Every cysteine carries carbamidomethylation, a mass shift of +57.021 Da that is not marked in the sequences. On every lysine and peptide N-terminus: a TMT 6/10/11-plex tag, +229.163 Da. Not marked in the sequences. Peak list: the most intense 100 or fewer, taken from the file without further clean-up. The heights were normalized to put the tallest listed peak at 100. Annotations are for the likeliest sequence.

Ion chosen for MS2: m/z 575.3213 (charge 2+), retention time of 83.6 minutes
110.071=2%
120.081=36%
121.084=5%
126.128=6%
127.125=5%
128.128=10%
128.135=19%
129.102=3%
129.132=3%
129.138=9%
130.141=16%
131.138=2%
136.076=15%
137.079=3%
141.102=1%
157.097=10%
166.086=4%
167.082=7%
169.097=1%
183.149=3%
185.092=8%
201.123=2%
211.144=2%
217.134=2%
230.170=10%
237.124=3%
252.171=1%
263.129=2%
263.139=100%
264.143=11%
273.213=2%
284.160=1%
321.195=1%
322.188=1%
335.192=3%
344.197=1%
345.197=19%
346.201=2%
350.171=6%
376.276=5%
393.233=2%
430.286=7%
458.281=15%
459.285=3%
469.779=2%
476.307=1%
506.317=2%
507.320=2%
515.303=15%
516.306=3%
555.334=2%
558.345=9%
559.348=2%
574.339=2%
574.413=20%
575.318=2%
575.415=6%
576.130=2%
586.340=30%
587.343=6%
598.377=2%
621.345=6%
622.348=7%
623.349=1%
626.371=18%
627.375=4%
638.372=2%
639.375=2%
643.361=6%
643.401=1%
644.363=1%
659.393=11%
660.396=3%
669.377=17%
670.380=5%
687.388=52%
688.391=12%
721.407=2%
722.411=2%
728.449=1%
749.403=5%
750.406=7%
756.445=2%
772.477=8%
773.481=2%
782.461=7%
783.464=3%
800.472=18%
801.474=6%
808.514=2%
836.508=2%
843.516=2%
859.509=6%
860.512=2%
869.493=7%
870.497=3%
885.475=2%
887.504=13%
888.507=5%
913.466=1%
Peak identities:
| m/z | ion |
|---|---|
| 120.081 | imm(F) |
| 121.084 | imm(F) iso1 |
| 126.128 | reporter ion |
| 127.125 | reporter ion |
| 128.128 | reporter ion |
| 128.135 | reporter ion |
| 129.132 | reporter ion |
| 129.138 | reporter ion |
| 130.141 | reporter ion |
| 131.138 | reporter ion |
| 157.097 | int SP-28 |
| 166.086 | y1 |
| 167.082 | int SP-18 |
| 185.092 | int SP |
| 201.123 | int LS |
| 230.170 | cleaved tag |
| 263.139 | y2 |
| 264.143 | y2 iso1 |
| 345.197 | b1 |
| 346.201 | b1 iso1 |
| 350.171 | y3 |
| 430.286 | a2 |
| 458.281 | b2 |
| 459.285 | b2 iso1 |
| 515.303 | b3 |
| 516.306 | b3 iso1 |
| 558.345 | a4 |
| 559.348 | a4 iso1 |
| 575.318 | p^2 |
| 586.340 | b4 |
| 587.343 | b4 iso1 |
| 659.393 | a5 |
| 660.396 | a5 iso1 |
| 669.377 | b5-18 |
| 670.380 | b5-18 iso1 |
| 687.388 | b5 |
| 688.391 | b5 iso1 |
| 772.477 | a6 |
| 773.481 | a6 iso1 |
| 782.461 | b6-18 |
| 783.464 | b6-18 iso1 |
| 800.472 | b6 |
| 801.474 | b6 iso1 |
| 859.509 | a7 |
| 860.512 | a7 iso1 |
| 869.493 | b7-18 |
| 870.497 | b7-18 iso1 |
| 887.504 | b7 |
| 888.507 | b7 iso1 |
Top hit: DIGATLSPF
Posterior probability: 0.99
Mods: only the fixed ones
Calculated mass: 1148.6280 Da
Mass error: +0.0 ppm
Matched intensity: 76%
Cleavages seen: 8 of 8
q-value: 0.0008
Taxon: Synechococcus elongatus
Termini: one end was not made by the enzyme

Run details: The specimen is from Synechococcus elongatus PCC 7942 = FACHB-805. Sample details: strain: PCC 7942; time: dawn; extract: insoluble pellet fraction. Proteins were proteolysed with trypsin. The measurements used Orbitrap Fusion Lumos as the mass spectrometer and HCD for fragmentation.